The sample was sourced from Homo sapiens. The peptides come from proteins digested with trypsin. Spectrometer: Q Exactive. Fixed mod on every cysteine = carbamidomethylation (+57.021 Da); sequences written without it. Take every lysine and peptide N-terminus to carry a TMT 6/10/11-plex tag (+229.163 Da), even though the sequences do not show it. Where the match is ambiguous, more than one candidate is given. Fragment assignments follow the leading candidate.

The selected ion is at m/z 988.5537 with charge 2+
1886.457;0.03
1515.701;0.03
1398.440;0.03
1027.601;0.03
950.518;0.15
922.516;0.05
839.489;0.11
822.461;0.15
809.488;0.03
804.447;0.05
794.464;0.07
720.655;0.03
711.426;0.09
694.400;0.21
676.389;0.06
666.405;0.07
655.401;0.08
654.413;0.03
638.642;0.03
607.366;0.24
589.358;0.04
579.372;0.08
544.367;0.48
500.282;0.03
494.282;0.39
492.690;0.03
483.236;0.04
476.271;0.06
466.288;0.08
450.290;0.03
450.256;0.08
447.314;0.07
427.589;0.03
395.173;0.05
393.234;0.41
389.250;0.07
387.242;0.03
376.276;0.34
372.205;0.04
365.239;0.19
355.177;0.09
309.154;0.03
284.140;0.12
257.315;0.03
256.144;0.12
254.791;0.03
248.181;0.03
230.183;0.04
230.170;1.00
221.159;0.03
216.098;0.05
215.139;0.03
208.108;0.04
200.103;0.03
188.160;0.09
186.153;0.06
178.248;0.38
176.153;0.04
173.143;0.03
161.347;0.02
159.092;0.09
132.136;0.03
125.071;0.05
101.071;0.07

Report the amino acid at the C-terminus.
K, that is, lysine.

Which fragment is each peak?
imm Q at 101.071; imm W at 159.092; internal AQ at 200.103; internal TL at 215.139; internal SQ at 216.098; cleaved tag at 230.170; internal PW-28 at 256.144; internal PW at 284.140; internal PWA at 355.177; a1 at 365.239; y1 at 376.276; b1 at 393.234; y2 at 447.314; a2 at 466.288; b2-18 at 476.271; internal QPWA at 483.236; b2 at 494.282; y3 at 544.367; a3 at 579.372; b3-18 at 589.358; b3 at 607.366; y4-18 at 654.413; y4-17 at 655.401; a4 at 666.405; b4-18 at 676.389; b4 at 694.400; a5 at 794.464; b5-18 at 804.447; b5 at 822.461; a6 at 922.516; b6 at 950.518

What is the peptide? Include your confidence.
YTLSQQPWAQPAK (confidence 99%)

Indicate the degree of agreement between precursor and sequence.
Taking 988.5539 as the calculated m/z, the error equals -0.2 ppm.